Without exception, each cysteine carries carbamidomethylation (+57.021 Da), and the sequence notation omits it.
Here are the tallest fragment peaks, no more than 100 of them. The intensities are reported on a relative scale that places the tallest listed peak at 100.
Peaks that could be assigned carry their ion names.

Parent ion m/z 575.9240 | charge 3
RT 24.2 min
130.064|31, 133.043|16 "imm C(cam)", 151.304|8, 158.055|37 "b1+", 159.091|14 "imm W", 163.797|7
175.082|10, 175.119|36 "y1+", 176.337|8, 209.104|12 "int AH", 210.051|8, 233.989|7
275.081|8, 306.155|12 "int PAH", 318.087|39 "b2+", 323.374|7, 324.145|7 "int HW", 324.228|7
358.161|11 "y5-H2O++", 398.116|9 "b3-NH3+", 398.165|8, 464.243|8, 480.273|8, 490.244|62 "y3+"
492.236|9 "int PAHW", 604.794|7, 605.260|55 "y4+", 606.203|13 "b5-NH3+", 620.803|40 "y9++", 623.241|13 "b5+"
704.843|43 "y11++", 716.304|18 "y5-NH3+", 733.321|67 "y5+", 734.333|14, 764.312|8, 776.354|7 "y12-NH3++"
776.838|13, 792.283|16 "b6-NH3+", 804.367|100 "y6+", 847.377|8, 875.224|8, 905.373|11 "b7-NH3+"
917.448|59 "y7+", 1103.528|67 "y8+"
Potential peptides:
1) [Carbamyl]-NCPAHWLAQDWER | 85%
Formula: C75H104N24O22S
Calculated mass: 1724.7478 Da
Precursor error: +1.4 ppm
Share of listed intensity explained: 81%
Cleavages seen: 10 of 12
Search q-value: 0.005
Organism: Mus musculus
Order not fixed by the main ion series: P3-A4, W11-E12

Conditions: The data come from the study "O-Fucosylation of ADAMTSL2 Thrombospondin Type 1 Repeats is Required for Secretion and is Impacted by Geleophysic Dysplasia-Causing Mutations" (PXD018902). Organism(s): Mus musculus. Conditions of this sample: strain: HEK293T (expression host); material: purified recombinant ADAMTSL2-Myc-6xHis protein. Digestion of the proteins employed trypsin. Tandem mass spectra were obtained on Q Exactive by means of HCD fragmentation.